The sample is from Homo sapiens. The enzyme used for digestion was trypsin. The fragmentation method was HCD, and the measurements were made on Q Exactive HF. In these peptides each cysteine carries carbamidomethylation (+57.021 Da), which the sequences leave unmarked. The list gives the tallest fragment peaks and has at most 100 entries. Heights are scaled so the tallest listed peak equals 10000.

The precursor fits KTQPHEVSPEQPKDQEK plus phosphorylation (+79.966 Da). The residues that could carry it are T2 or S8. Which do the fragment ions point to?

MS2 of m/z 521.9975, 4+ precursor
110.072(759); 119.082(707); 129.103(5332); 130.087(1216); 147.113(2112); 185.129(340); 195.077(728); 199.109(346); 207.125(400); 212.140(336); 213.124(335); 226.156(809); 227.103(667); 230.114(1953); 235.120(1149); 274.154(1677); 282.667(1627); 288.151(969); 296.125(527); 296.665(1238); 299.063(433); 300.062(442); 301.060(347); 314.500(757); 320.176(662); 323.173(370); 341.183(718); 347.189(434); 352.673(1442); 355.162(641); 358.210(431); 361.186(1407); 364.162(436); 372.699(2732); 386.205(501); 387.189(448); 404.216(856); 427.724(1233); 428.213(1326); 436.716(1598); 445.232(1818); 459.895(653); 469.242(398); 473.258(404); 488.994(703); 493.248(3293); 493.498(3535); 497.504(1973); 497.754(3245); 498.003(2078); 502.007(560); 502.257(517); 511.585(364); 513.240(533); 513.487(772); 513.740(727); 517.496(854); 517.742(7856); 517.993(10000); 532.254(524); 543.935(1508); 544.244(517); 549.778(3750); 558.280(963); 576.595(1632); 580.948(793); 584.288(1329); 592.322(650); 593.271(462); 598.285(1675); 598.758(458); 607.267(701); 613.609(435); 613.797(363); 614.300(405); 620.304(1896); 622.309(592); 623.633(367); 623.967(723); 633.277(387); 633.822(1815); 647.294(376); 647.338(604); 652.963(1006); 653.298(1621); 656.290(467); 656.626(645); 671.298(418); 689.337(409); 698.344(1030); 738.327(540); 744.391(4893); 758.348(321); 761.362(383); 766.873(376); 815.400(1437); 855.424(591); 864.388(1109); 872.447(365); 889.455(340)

With the modification at S8, the peptide reads KTQPHEVS(+79.97)PEQPKDQEK. The observation of b5²⁺ at 296.665, b6²⁺ at 361.186 and y14³⁺ at 576.595 is consistent with S8 and inconsistent with T2.

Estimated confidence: 0.99
Annotated peaks:
  147.11 y1
  404.22 y3
  647.34 y5
  744.39 y6
  372.70 y6²⁺
  872.45 y7
  549.78 y9²⁺
  633.28 y10²⁺
  544.24 y13³⁺
  864.39 y14²⁺
  576.60 y14³⁺
  652.96 y16³⁺
  358.21 b3
  592.32 b5
  296.67 b5²⁺
  361.19 b6²⁺
  607.27 b10²⁺
  671.30 b11²⁺
  129.10 y1-H2O
  130.09 y1-NH3
  386.21 y3-H2O
  387.19 y3-NH3
  855.42 y7-NH3
  427.72 y7-H2O²⁺
  428.21 y7-NH3²⁺
  584.29 y10-H3PO4²⁺
  633.82 y11-H3PO4²⁺
  698.34 y12-H3PO4²⁺
  738.33 y12-H2O²⁺
  766.87 y13-H3PO4²⁺
  815.40 y14-H3PO4²⁺
  212.14 b2-H2O
  213.12 b2-NH3
  341.18 b3-NH3
  288.15 b5-NH3²⁺
  352.67 b6-NH3²⁺
  889.46 b8-H3PO4
  445.23 b8-H3PO4²⁺
  558.28 b10-H3PO4²⁺
  598.76 b10-NH3²⁺
  622.31 b11-H3PO4²⁺
  497.50 prec-H3PO4⁴⁺
  517.50 prec-H2O⁴⁺
  517.74 prec-NH3⁴⁺
  199.11 internal-PE-CO
  207.13 internal-PH-CO
  226.16 internal-PK
  227.10 internal-PE
  230.11 internal-TQ
  235.12 internal-PH
  355.16 internal-PEQ
  364.16 internal-PHE
  469.24 internal-QPKD
  598.29 internal-PKDQE
  110.07 immonium H
  497.75 prec-H3PO4⁴⁺+i
  498.00 prec-H3PO4⁴⁺+2i
  517.99 prec-NH3⁴⁺+i
  653.30 y16³⁺+i